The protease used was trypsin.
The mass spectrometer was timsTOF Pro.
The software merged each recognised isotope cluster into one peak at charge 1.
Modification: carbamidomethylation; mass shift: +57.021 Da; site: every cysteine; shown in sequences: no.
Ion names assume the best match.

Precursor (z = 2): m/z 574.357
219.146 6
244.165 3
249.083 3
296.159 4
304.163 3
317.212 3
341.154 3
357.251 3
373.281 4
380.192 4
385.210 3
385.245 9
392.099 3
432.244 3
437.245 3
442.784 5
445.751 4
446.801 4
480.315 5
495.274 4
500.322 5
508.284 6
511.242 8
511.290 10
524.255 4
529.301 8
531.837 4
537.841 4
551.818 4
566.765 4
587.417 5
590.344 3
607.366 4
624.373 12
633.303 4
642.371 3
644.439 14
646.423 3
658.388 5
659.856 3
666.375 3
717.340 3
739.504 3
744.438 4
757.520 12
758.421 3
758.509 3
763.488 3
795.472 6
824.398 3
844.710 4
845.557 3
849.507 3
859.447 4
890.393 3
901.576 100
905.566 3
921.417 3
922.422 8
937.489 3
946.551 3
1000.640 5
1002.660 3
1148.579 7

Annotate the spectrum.
m/z 373.281: y(3) +IIK
m/z 587.417: y(5) +TI
m/z 644.439: y(6) +G
m/z 757.520: y(7) +L
m/z 901.576: y(9) +GS
m/z 1000.640: y(10) +V
m/z 304.163: b(3) +FVG
m/z 739.504: y(7)-H2O
m/z 442.784: y(9)-NH3^2
m/z 219.146: a(2)
m/z 385.245: LGTI internal

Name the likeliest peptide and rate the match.
- FVGSLGTIIIK (99%)

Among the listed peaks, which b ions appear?
b3.

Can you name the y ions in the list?
y3, y5, y6, y7, y9 and y10.

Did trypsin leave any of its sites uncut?
No site was missed.